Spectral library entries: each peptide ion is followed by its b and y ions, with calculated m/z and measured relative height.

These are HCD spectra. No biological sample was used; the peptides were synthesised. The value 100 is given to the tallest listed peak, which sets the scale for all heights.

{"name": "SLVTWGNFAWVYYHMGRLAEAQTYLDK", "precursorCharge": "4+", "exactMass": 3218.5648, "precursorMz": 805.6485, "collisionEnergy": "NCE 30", "mz": [147.113,201.123,262.140,300.192,375.224,401.239,538.287,544.944,587.319,639.335,653.652,682.862,686.675,748.382,748.702,767.393,772.381,816.912,818.400,821.404,838.430,859.418,878.425,898.443,940.451,967.473,974.134,979.975,1029.509,1038.510,1122.549,1151.594,1158.068,1231.602,1288.623,1317.134], "intensity": [10,100,8,23,6,12,4,2,2,6,2,8,4,8,6,2,9,17,2,8,8,7,29,21,24,6,12,46,39,4,53,3,33,14,7,24], "annotation": ["y1","b2","y2","b3","y3","b4","y4","y14+++","b5","y5","y16+++","y12++","y17+++","y13++","y18+++","y6","y19+++","y14++","b21+++","y20+++","y7","y21+++","y22+++","y15++","y23+++","y8","y24+++","y16++","y17++","y9","y18++","y10","y19++","y20++","y21++","y22++"]}

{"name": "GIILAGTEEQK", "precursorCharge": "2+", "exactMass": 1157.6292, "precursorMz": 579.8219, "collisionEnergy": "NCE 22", "mz": [147.113,171.113,275.171,284.197,397.281,404.214,438.227,468.318,494.769,525.340,533.257,626.387,634.304,691.326,755.430,762.363,875.447,884.472,988.531,1012.531], "intensity": [5,16,3,75,30,3,9,38,37,5,5,2,10,100,1,97,62,1,15,3], "annotation": ["y1","b2","y2","b3","b4","y3","y8++","b5","y9++","b6","y4","b7","y5","y6","b8","y7","y8","b9","y9","b10"]}

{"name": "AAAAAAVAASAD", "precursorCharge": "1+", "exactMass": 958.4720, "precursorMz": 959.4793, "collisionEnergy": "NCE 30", "mz": [143.081,205.082,214.119,285.156,292.114,356.193,427.230,526.298,533.257,597.336,668.373,755.405,826.442], "intensity": [1,1,11,33,3,63,100,83,6,54,14,5,3], "annotation": ["b2","y2","b3","b4","y3","b5","b6","b7","y6","b8","b9","b10","b11"]}

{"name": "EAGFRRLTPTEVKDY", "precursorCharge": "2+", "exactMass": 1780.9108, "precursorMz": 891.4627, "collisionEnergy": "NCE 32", "mz": [425.203,524.271,561.278,565.309,629.831,653.314,679.365,717.379,743.412,791.423,800.926,826.941,851.415,952.462,1221.647], "intensity": [13,4,3,2,23,2,6,2,28,3,100,16,6,2,1], "annotation": ["y3","y4","b5","b10++","b11++","y5","b12++","b6","b13++","y13++","b14++","y14++","y7","y8","y10"]}

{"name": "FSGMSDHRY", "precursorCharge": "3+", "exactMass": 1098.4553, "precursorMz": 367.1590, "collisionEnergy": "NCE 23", "mz": [182.081,235.108,238.124,295.638,338.182,339.154,404.674,433.185,475.241,476.701,590.268,677.300,808.341], "intensity": [10,5,1,1,3,7,6,43,9,100,4,16,2], "annotation": ["y1","b2","y3++","y4++","y2","y5++","y6++","y7++","y3","y8++","y4","y5","y6"]}

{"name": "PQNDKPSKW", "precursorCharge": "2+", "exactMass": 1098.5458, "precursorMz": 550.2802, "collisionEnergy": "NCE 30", "mz": [205.097,226.119,333.192,340.162,420.224,437.725,448.235,455.188,501.754,517.277,583.283,645.372,680.336,760.399,767.368,874.442,895.463,1002.500], "intensity": [16,50,8,10,3,1,100,20,16,29,18,18,3,6,6,51,12,13], "annotation": ["y1","b2","y2","b3","y3","y7++","b8++","b4","y8++","y4","b5","y5","b6","y6","b7","y7","b8","y8"]}

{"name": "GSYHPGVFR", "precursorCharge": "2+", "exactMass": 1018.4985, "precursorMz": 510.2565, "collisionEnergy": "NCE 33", "mz": [175.119,288.169,322.187,356.698,445.183,478.277,481.746,575.330,712.389,875.452], "intensity": [4,2,1,9,9,6,1,100,10,2], "annotation": ["y1","y5++","y2","y6++","b4","y4","y8++","y5","y6","y7"]}

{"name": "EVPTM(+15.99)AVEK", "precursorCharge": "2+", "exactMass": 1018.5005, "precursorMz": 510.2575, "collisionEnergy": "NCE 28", "mz": [147.113,229.118,276.155,396.202,446.261,593.296,645.291,694.344,791.397], "intensity": [2,6,1,100,2,3,2,6,29], "annotation": ["y1","b2","y2","y7++","y4","y5","b6","y6","y7"]}

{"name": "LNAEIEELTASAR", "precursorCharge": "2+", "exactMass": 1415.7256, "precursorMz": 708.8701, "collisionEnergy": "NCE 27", "mz": [175.119,228.134,246.156,299.171,333.188,404.225,428.214,495.267,505.273,541.298,595.307,618.357,652.328,670.341,747.400,799.383,876.442,912.467,989.526,1118.569,1171.584,1189.606,1303.649], "intensity": [4,47,3,26,11,16,35,3,30,8,1,24,2,3,35,4,100,2,65,32,1,44,5], "annotation": ["y1","b2","y2","b3","y3","y4","b4","y9++","y5","b5","y11++","y6","y12++","b6","y7","b7","y8","b8","y9","y10","b11","y11","y12"]}

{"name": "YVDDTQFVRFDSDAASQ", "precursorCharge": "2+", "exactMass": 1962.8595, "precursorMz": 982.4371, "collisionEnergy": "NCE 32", "mz": [263.139,378.166,493.193,594.241,722.299,869.368,996.438,1095.506,1242.575,1370.634,1471.681,1586.708,1701.735], "intensity": [19,10,10,9,7,8,100,61,69,19,8,8,8], "annotation": ["b2","b3","b4","b5","b6","b7","y9","y10","y11","y12","y13","y14","y15"]}

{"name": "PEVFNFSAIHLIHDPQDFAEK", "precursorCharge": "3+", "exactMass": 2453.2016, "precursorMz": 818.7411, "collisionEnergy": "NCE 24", "mz": [147.113,227.103,326.171,347.193,473.239,494.261,543.746,571.785,587.282,628.327,656.830,684.869,725.360,734.351,753.399,781.902,810.912,817.420,834.399,860.936,934.471,949.426,980.981,991.492,1005.504,1054.515,1065.026,1086.485,1090.034,1114.560,1154.555,1179.082,1199.569,1312.653], "intensity": [15,95,60,5,12,24,11,25,14,22,8,17,10,9,18,7,43,10,49,45,26,12,17,49,7,5,93,28,6,100,7,16,16,6], "annotation": ["y1","b2","b3","y3","b4","y4","y9++","b10++","b5","b11++","y11++","b12++","y12++","b6","b13++","y13++","b14++","y14++","y7","y15++","y16++","y8","b17++","y17++","b9","b18++","y18++","y9","b19++","y19++","b20++","y20++","y10","y11"]}